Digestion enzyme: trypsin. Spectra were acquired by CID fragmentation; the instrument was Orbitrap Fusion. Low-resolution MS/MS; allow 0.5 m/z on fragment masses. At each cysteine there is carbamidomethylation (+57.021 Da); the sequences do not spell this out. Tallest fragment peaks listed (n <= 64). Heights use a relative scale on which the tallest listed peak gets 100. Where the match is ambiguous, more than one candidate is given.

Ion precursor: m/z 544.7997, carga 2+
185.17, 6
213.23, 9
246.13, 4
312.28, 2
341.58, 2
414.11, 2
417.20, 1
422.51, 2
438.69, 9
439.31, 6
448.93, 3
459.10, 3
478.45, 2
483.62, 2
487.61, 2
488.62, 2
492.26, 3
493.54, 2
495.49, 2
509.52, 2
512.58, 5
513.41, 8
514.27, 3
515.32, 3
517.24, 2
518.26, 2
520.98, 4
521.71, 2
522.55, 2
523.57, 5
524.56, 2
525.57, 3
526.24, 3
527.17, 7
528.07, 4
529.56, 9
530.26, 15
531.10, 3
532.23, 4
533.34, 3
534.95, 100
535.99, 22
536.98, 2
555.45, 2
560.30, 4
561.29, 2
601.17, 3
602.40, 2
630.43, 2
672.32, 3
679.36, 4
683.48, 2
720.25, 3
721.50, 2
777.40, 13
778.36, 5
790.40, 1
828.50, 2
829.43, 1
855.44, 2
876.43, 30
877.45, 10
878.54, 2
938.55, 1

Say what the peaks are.
185.17 → a2
213.23 → b2
438.69 → y8^2
560.30 → y5
561.29 → y5 isotope
777.40 → y7
778.36 → y7 isotope
855.44 → b8
876.43 → y8
877.45 → y8 isotope

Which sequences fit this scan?
VIVGCTPQSK, confident, 99%

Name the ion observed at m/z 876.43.
Assignment for m/z 876.43: y8, i.e. the last 8 residues (VGCTPQSK), charge 1+.

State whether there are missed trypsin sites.
None were missed.

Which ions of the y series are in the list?
y5, y7 and y8.

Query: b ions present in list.
b2 and b8.